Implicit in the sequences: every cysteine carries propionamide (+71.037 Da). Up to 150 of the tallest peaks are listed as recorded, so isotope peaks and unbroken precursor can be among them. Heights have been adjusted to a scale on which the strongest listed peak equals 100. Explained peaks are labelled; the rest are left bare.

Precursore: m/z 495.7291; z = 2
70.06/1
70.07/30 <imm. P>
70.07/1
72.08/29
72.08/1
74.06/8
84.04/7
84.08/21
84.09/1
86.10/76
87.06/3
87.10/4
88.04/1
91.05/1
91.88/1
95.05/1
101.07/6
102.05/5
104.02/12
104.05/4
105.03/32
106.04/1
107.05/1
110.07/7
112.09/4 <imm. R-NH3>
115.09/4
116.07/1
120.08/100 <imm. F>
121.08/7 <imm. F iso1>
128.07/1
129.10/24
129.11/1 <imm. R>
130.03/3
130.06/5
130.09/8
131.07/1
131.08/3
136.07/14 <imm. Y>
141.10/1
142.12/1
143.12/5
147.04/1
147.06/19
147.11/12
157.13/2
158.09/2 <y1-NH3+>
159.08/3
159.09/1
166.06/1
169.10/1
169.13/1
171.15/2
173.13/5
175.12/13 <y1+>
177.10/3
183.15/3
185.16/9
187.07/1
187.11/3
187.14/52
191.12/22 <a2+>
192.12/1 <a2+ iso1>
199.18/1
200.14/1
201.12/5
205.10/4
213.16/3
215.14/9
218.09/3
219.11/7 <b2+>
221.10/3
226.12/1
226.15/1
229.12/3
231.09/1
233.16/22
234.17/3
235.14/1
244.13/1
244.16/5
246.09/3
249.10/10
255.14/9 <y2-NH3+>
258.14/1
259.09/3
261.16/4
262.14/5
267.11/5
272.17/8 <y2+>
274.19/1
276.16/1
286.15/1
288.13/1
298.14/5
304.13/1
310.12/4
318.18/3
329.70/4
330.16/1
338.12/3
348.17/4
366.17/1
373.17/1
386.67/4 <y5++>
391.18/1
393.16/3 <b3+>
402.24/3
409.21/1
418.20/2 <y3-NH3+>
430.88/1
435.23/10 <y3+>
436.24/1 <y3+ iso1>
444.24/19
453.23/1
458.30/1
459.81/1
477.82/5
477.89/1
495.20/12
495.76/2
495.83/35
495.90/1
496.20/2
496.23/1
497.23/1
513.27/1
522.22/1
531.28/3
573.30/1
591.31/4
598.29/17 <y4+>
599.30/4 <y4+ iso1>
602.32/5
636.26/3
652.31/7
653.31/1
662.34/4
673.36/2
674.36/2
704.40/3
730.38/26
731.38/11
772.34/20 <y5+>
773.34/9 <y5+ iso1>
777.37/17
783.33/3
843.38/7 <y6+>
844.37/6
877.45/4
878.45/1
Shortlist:
#1 FACYYPR (prob. 99%)
Formula: C47H63N11O11S
Calculated mass: 989.4429 Da
Explained intensity: 29%
Measured neutral mass: 989.444 Da
Order taken from the database: none
Likely interfering peptide: LFGAAEVQR (2+), giving 261.16 (b2+) | 318.18 (b3+) | 402.24 (y3+) | 531.28 (y4+) | 602.32 (y5+) | 673.36 (y6+) | 730.38 (y7+) | 877.45 (y8+)

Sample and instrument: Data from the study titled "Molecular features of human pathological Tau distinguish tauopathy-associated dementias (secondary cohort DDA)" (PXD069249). The material is from Homo sapiens. Sample conditions: material: brain tissue, Brodmann area 39; extract: sarkosyl-insoluble fraction; clinical group: Pick's disease. The sample was digested using trypsin. For these measurements the instrument was Q Exactive HF and fragmentation was done by HCD.